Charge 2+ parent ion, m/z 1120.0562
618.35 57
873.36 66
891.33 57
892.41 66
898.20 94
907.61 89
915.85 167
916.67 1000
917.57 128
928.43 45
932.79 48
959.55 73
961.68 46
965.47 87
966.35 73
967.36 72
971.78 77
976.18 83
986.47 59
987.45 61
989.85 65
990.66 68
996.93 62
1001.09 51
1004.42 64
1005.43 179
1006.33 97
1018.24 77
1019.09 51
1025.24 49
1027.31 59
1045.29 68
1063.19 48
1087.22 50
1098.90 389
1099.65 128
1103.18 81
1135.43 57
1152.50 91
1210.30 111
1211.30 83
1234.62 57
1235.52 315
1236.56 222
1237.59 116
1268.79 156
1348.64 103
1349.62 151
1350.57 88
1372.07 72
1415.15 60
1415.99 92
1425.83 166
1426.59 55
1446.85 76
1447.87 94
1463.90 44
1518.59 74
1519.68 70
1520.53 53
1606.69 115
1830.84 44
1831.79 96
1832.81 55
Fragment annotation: 618.35 y6 | 1005.43 y9 +NC[Carbamidomethyl]I | 1235.52 y11 +TE | 1518.59 y14 +GLI | 1830.84 y17 +PQS | 915.85 y17++ | 1018.24 y19++ +GF | 1004.42 b10 | 1234.62 b12 +TE | 986.47 b10-H2O | 1348.64 y12 or b13 | 1006.33 y9 13C | 1236.56 y11 13C | 1519.68 y14 13C
Peptide: GFGFPQSGLITENC[Carbamidomethyl]ITEVAAK
Estimated confidence: high, 90%
Next best: none close
Modifications: carbamidomethylation on C14; Molecular formula: C99H155N25O32S; Precursor error: -0.5 ppm; Backbone bonds with an ion: 6 of 20; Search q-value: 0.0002; Residues whose order the peaks leave open: G1-F2, G3-F4, P5-S7, G8-I10, T11-E12, N13-I15, T16-K21

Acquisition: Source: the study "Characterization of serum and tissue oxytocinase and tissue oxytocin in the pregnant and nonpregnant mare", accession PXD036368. This sample is of Equus caballus origin. Peptides were generated by digestion with trypsin. Mass spectrometer: Orbitrap Fusion. Fragment masses are of low resolution, good to about 0.5 m/z.